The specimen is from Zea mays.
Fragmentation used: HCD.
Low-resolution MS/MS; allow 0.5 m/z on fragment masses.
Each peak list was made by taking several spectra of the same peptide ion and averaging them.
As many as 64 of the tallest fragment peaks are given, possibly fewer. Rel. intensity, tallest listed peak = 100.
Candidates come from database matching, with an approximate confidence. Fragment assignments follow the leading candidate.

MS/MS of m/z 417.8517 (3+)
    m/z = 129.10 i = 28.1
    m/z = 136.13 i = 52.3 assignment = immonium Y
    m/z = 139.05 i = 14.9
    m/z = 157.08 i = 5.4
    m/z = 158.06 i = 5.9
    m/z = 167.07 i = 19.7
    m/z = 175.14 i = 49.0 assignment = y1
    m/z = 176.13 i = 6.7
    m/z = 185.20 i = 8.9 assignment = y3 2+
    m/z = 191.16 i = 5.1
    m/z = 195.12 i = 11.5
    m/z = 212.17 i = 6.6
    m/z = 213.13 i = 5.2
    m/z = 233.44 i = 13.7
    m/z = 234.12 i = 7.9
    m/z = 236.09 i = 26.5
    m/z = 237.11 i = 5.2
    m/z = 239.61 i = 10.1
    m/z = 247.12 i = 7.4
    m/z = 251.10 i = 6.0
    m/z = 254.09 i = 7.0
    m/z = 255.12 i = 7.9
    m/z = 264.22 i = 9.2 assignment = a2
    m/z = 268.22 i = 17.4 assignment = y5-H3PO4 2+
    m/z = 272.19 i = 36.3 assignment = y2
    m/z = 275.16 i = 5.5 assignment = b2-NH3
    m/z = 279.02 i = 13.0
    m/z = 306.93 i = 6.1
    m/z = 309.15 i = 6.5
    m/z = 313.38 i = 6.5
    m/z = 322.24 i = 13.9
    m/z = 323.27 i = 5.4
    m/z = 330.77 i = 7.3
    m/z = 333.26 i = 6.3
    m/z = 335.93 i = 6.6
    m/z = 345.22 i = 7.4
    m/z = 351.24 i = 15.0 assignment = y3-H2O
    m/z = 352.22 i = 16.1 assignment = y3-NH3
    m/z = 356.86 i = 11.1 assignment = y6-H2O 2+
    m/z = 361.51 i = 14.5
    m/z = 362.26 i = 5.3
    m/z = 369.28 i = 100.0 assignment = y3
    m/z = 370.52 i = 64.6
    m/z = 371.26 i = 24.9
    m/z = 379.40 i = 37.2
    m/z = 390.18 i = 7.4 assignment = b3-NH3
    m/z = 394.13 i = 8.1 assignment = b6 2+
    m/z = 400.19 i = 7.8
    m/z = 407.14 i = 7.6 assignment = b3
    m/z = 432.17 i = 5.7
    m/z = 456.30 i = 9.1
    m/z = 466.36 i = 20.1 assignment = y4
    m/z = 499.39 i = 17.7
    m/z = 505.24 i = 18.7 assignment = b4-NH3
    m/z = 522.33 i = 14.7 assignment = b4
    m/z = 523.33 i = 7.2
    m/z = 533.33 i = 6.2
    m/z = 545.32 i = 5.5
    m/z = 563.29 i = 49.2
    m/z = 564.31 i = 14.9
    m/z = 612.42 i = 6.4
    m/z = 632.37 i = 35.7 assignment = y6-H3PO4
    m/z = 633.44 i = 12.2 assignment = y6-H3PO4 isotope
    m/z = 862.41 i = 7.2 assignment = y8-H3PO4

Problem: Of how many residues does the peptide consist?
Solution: Length: 10 residues.

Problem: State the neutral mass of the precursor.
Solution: By the relation M = (m/z − 1.00728) × 3, M is 1250.533 Da.

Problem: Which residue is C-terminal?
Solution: Arginine, R.

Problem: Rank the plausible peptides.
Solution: KYDDPS[Phospho]PPPR
P(correct): 99%

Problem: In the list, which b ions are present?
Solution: b3, b4 and b6.

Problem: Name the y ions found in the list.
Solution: y1, y2, y3 and y4.

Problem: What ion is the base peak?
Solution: Assignment for m/z 369.28: y3, i.e. the last 3 residues (PPR), charge 1+.

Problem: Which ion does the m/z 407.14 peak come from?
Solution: The peak at m/z 407.14 is assigned to b3, which represents the first 3 residues (KYD), charge 1+.